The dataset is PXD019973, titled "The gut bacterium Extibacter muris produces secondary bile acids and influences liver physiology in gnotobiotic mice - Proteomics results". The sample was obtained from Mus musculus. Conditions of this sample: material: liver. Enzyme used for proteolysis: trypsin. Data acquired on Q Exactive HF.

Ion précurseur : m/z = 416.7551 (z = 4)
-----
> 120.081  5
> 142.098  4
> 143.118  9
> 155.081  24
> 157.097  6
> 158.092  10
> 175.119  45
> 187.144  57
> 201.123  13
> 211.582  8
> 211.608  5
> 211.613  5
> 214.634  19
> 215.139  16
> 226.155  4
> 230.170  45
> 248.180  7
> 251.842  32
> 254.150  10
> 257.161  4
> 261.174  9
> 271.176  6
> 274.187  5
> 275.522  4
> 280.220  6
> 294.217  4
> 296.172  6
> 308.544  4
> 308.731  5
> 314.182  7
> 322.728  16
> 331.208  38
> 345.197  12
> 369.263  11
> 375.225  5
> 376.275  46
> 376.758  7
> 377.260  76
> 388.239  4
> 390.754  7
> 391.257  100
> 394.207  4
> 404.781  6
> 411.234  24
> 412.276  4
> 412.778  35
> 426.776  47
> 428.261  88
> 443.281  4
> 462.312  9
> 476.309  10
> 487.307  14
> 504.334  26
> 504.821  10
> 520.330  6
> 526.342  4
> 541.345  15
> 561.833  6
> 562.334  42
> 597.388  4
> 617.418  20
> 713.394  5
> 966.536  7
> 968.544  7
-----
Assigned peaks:
175.119  y1 +R
274.187  y2 +V
331.208  y3 +G
428.261  y4 +P
214.634  y4++
541.345  y5 +I
271.176  y5++
713.394  y7 +GD
294.217  b1++ +[+229.1629]-K[+229.1629]
322.728  b2++ +G
391.257  b3++ +H
261.174  b3+++
426.776  b4++ +A
476.309  b5++ +V
504.821  b6++ +G
562.334  b7++ +D
375.225  b7+++
158.092  y1-NH3
257.161  y2-NH3
314.182  y3-NH3
411.234  y4-NH3
155.081  int(PG)
157.097  int(VG)
254.150  int(PGV)
230.170  tag ion
Match: [+229.1629]-K[+229.1629]GHAVGDIPGVR
Confidence: almost certain, 99%
Elemental formula: C68[13C]8H128N20[15N]2O19 | Intensity explained: 54% | Backbone bonds with an ion: 11 of 11 | Order not shown by the fragments: none